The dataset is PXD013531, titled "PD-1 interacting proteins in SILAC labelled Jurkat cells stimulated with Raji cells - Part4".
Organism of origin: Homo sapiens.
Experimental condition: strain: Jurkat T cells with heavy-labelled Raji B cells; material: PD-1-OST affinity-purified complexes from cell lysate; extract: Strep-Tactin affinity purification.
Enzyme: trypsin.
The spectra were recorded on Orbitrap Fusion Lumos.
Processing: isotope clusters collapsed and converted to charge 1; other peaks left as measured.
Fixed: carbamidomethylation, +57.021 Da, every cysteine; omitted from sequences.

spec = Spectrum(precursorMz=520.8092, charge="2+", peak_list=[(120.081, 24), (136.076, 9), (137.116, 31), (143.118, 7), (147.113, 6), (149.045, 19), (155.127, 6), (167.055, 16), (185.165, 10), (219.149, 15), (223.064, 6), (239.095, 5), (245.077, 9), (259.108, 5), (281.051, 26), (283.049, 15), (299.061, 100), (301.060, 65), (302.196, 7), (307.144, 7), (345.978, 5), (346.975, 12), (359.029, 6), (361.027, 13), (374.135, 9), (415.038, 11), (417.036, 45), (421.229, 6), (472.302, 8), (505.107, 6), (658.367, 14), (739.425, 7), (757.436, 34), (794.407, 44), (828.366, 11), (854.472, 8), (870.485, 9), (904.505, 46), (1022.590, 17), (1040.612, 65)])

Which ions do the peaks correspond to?
155.127 (y1 +K(+8)); 302.196 (y2 +F); 472.302 (y4 +GI); 658.367 (y6 +AD); 757.436 (y7 +V); 904.505 (y8 +F); 739.425 (b7); 137.116 (y1-H2O); 1040.612 (p); 120.081 (Imm-F)

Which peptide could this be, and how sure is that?
K(+8)FVADGIFK(+8) (firm, 99%)

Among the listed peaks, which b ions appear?
b7.

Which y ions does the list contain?
y1, y2, y4, y6, y7 and y8.

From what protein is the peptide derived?
Small ribosomal subunit protein uS3 (RPS3, P23396), residues 10 to 18.